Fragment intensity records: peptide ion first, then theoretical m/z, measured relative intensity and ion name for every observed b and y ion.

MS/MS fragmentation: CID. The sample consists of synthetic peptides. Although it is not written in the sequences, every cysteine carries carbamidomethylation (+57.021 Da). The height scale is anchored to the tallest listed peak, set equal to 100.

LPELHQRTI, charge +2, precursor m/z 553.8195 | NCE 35
BEGIN PEAKS
211.14 [3] "b2+"
327.69 [3] "y5++"
340.19 [11] "b3+"
384.23 [3] "y6++"
389.25 [7] "y3+"
437.75 [8] "b7++"
448.75 [8] "y7++"
453.27 [7] "b4+"
488.27 [28] "b8++"
497.28 [100] "y8++"
517.31 [30] "y4+"
590.33 [8] "b5+"
654.37 [28] "y5+"
718.39 [4] "b6+"
767.45 [14] "y6+"
896.49 [11] "y7+"
993.55 [2] "y8+"
END PEAKS

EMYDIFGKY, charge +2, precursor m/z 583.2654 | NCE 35
BEGIN PEAKS
182.08 [17] "y1+"
261.09 [3] "b2+"
310.18 [7] "y2+"
314.18 [1] "y5++"
367.20 [51] "y3+"
371.69 [3] "y6++"
424.15 [2] "b3+"
453.22 [12] "y7++"
492.73 [10] "b8++"
514.27 [100] "y4+"
518.74 [3] "y8++"
539.18 [7] "b4+"
627.35 [14] "y5+"
652.26 [7] "b5+"
742.38 [16] "y6+"
799.33 [4] "b6+"
856.35 [4] "b7+"
905.44 [14] "y7+"
984.45 [16] "b8+"
END PEAKS

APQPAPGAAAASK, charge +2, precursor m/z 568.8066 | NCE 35
BEGIN PEAKS
234.14 [2] "y2+"
297.16 [6] "b3+"
305.18 [2] "y3+"
336.69 [16] "y8++"
372.21 [6] "y9++"
376.22 [2] "y4+"
420.73 [2] "y10++"
447.26 [4] "y5+"
465.25 [6] "b5+"
484.76 [8] "y11++"
518.29 [1] "y6+"
533.29 [18] "y12++"
575.31 [2] "y7+"
672.37 [20] "y8+"
743.40 [5] "y9+"
840.46 [100] "y10+"
903.47 [2] "b11+"
968.52 [5] "y11+"
END PEAKS

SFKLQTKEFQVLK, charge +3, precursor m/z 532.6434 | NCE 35
BEGIN PEAKS
235.11 [4] "b2+"
244.17 [4] "y4++"
260.20 [4] "y2+"
359.27 [4] "y3+"
446.27 [4] "y7++"
476.29 [12] "b4+"
481.77 [4] "b8++"
487.32 [8] "y4+"
496.79 [4] "y8++"
560.82 [2] "y9++"
604.35 [6] "b5+"
617.36 [42] "y10++"
634.39 [15] "y5+"
668.87 [12] "b11++"
681.41 [100] "y11++"
705.39 [6] "b6+"
725.41 [10] "b12++"
754.95 [6] "y12++"
763.43 [19] "y6+"
833.49 [2] "b7+"
992.58 [2] "y8+"
END PEAKS

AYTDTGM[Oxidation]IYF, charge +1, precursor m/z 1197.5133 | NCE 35
BEGIN PEAKS
451.18 [1] "b4+"
552.23 [6] "b5+"
589.27 [12] "y4+"
609.25 [2] "b6+"
646.29 [4] "y5+"
747.34 [10] "y6+"
756.29 [23] "b7+"
862.37 [7] "y7+"
869.37 [93] "b8+"
963.41 [20] "y8+"
1032.43 [100] "b9+"
END PEAKS

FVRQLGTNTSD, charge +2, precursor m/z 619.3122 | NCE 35
BEGIN PEAKS
221.08 [15] "y2+"
247.14 [7] "b2+"
322.12 [9] "y3+"
322.70 [4] "b5++"
401.73 [9] "b7++"
403.25 [25] "b3+"
436.17 [20] "y4+"
458.75 [2] "b8++"
496.24 [11] "y9++"
509.28 [47] "b9++"
531.30 [47] "b4+"
537.22 [25] "y5+"
545.78 [9] "y10++"
552.79 [51] "b10++"
594.24 [55] "y6+"
644.39 [100] "b5+"
701.41 [40] "b6+"
707.32 [20] "y7+"
802.46 [55] "b7+"
835.38 [18] "y8+"
916.50 [45] "b8+"
991.48 [40] "y9+"
1017.55 [44] "b9+"
END PEAKS

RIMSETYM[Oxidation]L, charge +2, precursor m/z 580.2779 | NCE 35
BEGIN PEAKS
270.19 [1] "b2+"
279.14 [20] "y2+"
401.23 [9] "b3+"
441.21 [5] "b7++"
442.20 [10] "y3+"
488.26 [3] "b4+"
514.73 [100] "b8++"
543.25 [9] "y4+"
617.31 [12] "b5+"
672.29 [1] "y5+"
718.36 [12] "b6+"
759.32 [6] "y6+"
881.42 [38] "b7+"
890.36 [1] "y7+"
1028.45 [11] "b8+"
END PEAKS

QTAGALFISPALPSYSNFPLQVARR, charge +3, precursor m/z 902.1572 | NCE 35
BEGIN PEAKS
429.21 [1] "b5+"
542.29 [2] "b6+"
689.36 [3] "b7+"
767.91 [14] "y13++"
802.45 [4] "b8+"
824.45 [3] "y14++"
889.48 [3] "b9+"
908.50 [8] "y16++"
952.01 [100] "y17++"
1008.55 [81] "y18++"
1082.09 [94] "y19++"
1138.63 [43] "y20++"
1174.15 [6] "y21++"
1202.66 [17] "y22++"
1238.18 [25] "y23++"
END PEAKS

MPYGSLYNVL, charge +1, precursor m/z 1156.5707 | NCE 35
BEGIN PEAKS
392.16 [2] "b3+"
449.19 [2] "b4+"
508.28 [1] "y4+"
536.22 [3] "b5+"
621.36 [5] "y5+"
649.30 [12] "b6+"
708.39 [1] "y6+"
765.41 [3] "y7+"
812.36 [14] "b7+"
926.41 [25] "b8+"
928.48 [4] "y8+"
1025.53 [100] "y9+"
END PEAKS